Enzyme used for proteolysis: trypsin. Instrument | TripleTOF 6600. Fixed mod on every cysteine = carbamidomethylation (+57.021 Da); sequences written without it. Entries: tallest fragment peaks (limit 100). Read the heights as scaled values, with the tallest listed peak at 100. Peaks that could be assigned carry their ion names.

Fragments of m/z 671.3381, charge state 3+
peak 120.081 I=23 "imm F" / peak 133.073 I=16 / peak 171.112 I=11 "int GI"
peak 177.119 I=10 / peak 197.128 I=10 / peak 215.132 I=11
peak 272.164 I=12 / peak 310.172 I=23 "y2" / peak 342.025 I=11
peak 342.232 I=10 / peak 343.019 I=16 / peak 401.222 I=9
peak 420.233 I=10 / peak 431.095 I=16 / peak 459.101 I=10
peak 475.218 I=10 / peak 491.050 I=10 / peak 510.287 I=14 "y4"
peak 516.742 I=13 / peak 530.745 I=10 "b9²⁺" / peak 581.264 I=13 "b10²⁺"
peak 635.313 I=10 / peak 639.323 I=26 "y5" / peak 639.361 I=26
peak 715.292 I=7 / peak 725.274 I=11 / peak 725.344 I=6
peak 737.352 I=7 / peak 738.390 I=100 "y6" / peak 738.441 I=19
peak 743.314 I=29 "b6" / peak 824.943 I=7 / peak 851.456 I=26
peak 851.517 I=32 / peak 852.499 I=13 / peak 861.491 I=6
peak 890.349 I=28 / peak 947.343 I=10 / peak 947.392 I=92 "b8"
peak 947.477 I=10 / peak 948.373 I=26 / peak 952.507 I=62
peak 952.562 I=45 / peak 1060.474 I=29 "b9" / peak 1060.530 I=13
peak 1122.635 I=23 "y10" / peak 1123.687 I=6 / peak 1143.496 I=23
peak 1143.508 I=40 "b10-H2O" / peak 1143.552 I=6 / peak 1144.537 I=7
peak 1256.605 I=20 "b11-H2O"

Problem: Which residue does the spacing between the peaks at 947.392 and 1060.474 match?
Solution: Between the peaks lies a gap of 113.082, matching leucine or isoleucine (L/I), for which the residue mass is 113.084.

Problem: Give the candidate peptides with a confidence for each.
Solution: M[Oxidation]HDITEFGITLVESLYK
Confidence: firm, 99%
Competing matches: n/a

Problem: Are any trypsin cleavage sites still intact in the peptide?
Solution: No missed cleavages.

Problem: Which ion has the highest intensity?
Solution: m/z 738.390 is due to y6, that is, the last 6 residues (VESLYK), charge 1+.